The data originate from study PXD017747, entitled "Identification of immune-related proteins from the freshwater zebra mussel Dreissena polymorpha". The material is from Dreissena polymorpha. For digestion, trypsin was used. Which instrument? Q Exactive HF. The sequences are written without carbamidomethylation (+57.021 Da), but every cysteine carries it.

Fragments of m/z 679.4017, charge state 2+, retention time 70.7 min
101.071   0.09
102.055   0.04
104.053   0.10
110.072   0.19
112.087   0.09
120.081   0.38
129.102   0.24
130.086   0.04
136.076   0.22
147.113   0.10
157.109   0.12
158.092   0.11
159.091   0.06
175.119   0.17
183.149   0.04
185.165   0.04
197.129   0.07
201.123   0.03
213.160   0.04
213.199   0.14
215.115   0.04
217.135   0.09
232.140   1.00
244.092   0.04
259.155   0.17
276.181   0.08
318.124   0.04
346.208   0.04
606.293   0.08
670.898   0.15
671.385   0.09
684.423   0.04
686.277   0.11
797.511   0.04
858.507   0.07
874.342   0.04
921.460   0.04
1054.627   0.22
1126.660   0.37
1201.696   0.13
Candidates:
#1 RFPVALITLDGR, probability 0.99
Modified residues: none | Precursor error: +0.8 ppm | Matched intensity: 59% | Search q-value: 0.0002 | Neutral mass: 1356.789 Da | Residues the ladder does not order: P3-V4, A5-L6, T8-D10
Ions assigned: y2 = 232.140, imm. F = 120.081, b10 = 1126.660, y10 = 1054.627, y1 = 175.119, precursor-NH3++ = 670.898, y11 = 1201.696, y1-H2O = 157.109, y1-NH3 = 158.092, imm. R-NH3 = 112.087, a2 = 276.181, int PV = 197.129, y8 = 858.507, b6 = 684.423, y2-NH3 = 215.115, b7 = 797.511